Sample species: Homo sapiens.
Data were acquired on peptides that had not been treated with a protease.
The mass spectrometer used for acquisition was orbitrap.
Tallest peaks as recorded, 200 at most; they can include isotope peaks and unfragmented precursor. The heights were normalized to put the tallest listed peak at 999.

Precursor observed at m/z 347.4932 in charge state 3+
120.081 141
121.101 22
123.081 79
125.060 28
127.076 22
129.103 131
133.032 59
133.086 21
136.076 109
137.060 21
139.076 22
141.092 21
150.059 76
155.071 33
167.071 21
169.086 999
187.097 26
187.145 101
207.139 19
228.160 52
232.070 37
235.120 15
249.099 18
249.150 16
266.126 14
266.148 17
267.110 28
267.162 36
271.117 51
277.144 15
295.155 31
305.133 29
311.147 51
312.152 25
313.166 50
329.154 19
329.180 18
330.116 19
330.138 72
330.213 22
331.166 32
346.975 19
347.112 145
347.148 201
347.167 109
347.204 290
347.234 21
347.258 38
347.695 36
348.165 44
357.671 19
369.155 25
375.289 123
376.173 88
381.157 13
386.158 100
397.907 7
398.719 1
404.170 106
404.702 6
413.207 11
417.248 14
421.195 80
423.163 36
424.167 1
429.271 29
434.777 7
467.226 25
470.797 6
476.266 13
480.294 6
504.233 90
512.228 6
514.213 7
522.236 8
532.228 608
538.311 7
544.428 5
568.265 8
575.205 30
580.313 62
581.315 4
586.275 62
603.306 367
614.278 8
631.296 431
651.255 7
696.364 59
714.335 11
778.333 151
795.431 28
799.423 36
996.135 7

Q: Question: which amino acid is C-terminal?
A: M = methionine.

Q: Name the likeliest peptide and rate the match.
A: HEHQVM[+15.9949]LM (confidence 0.99)

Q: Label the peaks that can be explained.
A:
m/z 150.06: y1
m/z 267.11: b2
m/z 404.17: b3
m/z 532.23: b4
m/z 631.30: b5
m/z 778.33: b6
m/z 249.10: b2-H2O
m/z 386.16: b3-H2O
m/z 514.21: b4-H2O
m/z 714.34: b6-CH4SO
m/z 381.16: b6-NH3++
m/z 376.17: a3
m/z 504.23: a4
m/z 603.31: a5
m/z 512.23: int HQVM[+15.9949]

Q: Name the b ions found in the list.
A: b2, b3, b4, b5 and b6.

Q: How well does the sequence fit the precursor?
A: Using the theoretical m/z of 347.4933, one obtains an error of -0.1 ppm.

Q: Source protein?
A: Non-POU domain-containing octamer-binding protein (NONO, Q15233), residues 305 to 312.

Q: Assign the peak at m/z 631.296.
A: m/z 631.296 = b5; the first 5 residues (HEHQV), charge 1+.